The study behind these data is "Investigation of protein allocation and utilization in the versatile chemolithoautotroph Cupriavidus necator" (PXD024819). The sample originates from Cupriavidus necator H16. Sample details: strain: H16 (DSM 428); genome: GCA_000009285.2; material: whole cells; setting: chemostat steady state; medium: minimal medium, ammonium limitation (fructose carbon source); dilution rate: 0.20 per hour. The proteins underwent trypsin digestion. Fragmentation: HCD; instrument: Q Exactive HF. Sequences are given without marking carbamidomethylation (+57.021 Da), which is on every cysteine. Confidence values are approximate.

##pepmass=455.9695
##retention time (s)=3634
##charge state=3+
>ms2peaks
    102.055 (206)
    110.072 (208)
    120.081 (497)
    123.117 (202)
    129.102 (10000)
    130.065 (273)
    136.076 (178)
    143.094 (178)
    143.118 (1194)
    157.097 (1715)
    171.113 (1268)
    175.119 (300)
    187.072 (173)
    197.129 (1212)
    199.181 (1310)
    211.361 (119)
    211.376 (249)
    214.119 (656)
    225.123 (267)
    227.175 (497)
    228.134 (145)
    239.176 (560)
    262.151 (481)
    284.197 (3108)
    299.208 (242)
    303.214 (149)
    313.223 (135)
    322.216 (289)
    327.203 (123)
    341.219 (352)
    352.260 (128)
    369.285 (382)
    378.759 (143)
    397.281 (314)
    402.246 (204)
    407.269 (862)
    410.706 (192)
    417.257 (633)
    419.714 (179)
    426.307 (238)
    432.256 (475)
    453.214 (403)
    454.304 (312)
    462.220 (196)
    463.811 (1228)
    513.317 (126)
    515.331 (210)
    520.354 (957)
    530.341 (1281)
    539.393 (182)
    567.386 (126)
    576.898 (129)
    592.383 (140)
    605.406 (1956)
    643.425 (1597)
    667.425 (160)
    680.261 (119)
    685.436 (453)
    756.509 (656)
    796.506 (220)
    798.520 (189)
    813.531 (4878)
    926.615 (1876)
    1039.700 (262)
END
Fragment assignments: {"y2 +RK": 303.214, "y3 +N": 417.257, "y4 +L": 530.341, "y5 +L": 643.425, "y5^2": 322.216, "y6 +L": 756.509, "y6^2": 378.759, "y7 +G": 813.531, "y7^2": 407.269, "y8 +I": 926.615, "y8^2": 463.811, "y9 +L": 1039.700, "y9^2": 520.354, "y10^2 +L": 576.898, "y11^2 +G": 605.406, "b2 +GV": 157.097, "b3 +G": 214.119, "b4 +L": 327.203, "y4-17": 513.317, "y7-17": 796.506, "b7-18": 592.383, "a2": 129.102, "a4": 299.208, "int(GL-28)": 143.118, "int(GL)": 171.113, "int(LL-28)": 199.181, "int(LL)": 227.175, "int(LN)": 228.134, "int(GLL)": 284.197, "int(LLN)": 341.219, "int(GLLI)": 397.281, "int(LLLN)": 454.304}
Leading candidate: GVGLLIGLLLNRK
Reliability: 99%
Close rivals: none
Modifications: none
Calculated monoisotopic mass: 1364.8868 Da
Cleavages seen: 10 of 12
Measured neutral mass: 1364.887 Da
Peptide ends: one end was not made by the enzyme
Residues the ladder does not order: G1-V2, R12-K13